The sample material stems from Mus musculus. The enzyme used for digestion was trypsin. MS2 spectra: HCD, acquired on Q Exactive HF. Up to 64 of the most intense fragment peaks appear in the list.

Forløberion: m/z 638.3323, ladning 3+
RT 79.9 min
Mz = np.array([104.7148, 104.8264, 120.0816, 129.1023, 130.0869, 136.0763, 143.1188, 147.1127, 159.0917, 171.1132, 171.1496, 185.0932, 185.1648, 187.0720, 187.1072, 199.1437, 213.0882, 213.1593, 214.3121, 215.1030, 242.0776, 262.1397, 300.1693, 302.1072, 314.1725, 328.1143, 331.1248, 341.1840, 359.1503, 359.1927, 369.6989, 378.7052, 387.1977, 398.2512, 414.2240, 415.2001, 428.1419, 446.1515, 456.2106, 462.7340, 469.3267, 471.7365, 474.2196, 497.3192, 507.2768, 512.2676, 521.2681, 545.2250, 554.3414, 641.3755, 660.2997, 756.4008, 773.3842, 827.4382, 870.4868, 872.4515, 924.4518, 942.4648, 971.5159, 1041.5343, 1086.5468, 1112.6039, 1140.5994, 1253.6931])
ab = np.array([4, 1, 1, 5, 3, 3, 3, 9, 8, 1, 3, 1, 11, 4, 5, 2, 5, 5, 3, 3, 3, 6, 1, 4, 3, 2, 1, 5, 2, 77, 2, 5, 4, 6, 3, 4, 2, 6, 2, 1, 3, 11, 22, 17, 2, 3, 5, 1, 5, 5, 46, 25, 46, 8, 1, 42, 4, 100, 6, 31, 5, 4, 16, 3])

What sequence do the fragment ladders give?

A precursor at m/z 638.3323 with charge 3+ means a neutral mass of 1911.975 Da.

We read the y series from the C-terminus, starting from water plus a proton (19.018):
y1 147.1127: +128.0949 = K
y2 262.1397: +115.0270 = D
y3 359.1927: +97.0530 = P
y4 474.2196: +115.0269 = D
y5 660.2997: +186.0801 = W
y6 773.3842: +113.0845 = L/I
y7 872.4515: +99.0673 = V
y8 971.5159: +99.0644 = V
y9 1086.5468: +115.0309 = D
From the end of the y ladder to the whole peptide (MH+): 826.44 = a stretch that the mass alone does not identify

With a proton (1.007) as the starting point, the b ladder from the N-terminus reads:
b? 398.2512: +397.2439 = a stretch that the mass alone does not identify
b? 497.3192: +99.0680 = V
b? 554.3414: +57.0222 = G
b? 641.3755: +87.0341 = S
b? 756.4008: +115.0253 = D
b? 827.4382: +71.0374 = A
b? 942.4648: +115.0266 = D
b? 1041.5343: +99.0695 = V
b? 1140.5994: +99.0651 = V
b? 1253.6931: +113.0937 = L/I

Result: <397.2439>VGSDADVVLWDPDK, incomplete where a mass is shown. L is written for L/I.

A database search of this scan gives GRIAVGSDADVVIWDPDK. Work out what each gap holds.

The gap of 397.2439 is GRIA, calculated 397.244.
Its calculated mass is 1911.969 Da, and the precursor gives 1911.975.

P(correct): 0.99
Annotation: 129.1023 [y1-H2O] | 130.0869 [y1-NH3] | 143.1188 [int(AV-CO)] | 147.1127 [y1] | 159.0917 [imm W] | 171.1132 [int(AV)] | 171.1496 [int(VV-CO)] | 185.0932 [int(DP-CO)] | 185.1648 [int(VI-CO)] | 187.0720 [int(DA)] | 187.1072 [int(DV-CO)] | 199.1437 [int(VV)] | 213.0882 [int(DP)] | 213.1593 [int(VI)] | 215.1030 [int(DV)] | 262.1397 [y2] | 300.1693 [int(IW)] | 314.1725 [int(DVV)] | 328.1143 [int(DPD)] | 331.1248 [int(GSDA)] | 341.1840 [y3-H2O] | 359.1927 [y3] | 369.6989 [b8-H2O(2+)] | 378.7052 [b8(2+)] | 387.1977 [y6(2+)] | 398.2512 [b4] | 414.2240 [b9(2+)] | 415.2001 [int(IWD)] | 456.2106 [y4-H2O] | 462.7340 [b10-H2O(2+)] | 469.3267 [a5] | 471.7365 [b10(2+)] | 474.2196 [y4] | 497.3192 [b5] | 512.2676 [b11-H2O(2+)] | 521.2681 [b11(2+)] | 554.3414 [b6] | 641.3755 [b7] | 660.2997 [y5] | 756.4008 [b8] | 773.3842 [y6] | 827.4382 [b9] | 872.4515 [y7] | 924.4518 [b10-H2O] | 942.4648 [b10] | 971.5159 [y8] | 1041.5343 [b11] | 1086.5468 [y9] | 1112.6039 [a12] | 1140.5994 [b12] | 1253.6931 [b13]